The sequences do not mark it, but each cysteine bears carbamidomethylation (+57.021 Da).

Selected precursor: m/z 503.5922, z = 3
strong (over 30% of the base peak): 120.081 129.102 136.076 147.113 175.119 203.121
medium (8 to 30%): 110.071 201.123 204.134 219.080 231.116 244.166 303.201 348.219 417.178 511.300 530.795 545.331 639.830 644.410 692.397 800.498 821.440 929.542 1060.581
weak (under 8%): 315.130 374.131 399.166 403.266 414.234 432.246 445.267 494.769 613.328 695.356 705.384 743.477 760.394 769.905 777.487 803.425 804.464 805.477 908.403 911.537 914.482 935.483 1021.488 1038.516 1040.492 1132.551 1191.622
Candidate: MVSMMEGVIQKQK
P(correct): 0.99
Modifications: none
Molecular formula: C63H113N17O19S3
Calculated monoisotopic mass: 1507.7561 Da
Mass error: -0.9 ppm
Protein match: Afadin (AFDN, P55196)
Protein positions: 670-682
Observed mass: 1507.755 Da
Explained peaks:
- 147.113: y1 +K
- 403.266: y3 +KQ
- 644.410: y5 +IQ
- 743.477: y6 +V
- 800.498: y7 +G
- 929.542: y8 +E
- 1060.581: y9 +M
- 530.795: y9²⁺
- 1191.622: y10 +M
- 639.830: y11²⁺ +S
- 231.116: b2 +MV
- 129.102: y1-H2O
- 911.537: y8-H2O
- 203.121: a2
- 417.178: int(MEGV)

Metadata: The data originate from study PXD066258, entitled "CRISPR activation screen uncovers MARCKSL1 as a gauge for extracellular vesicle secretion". This one is from Homo sapiens. Digestion enzyme: trypsin. The technique used to fragment the peptides was HCD.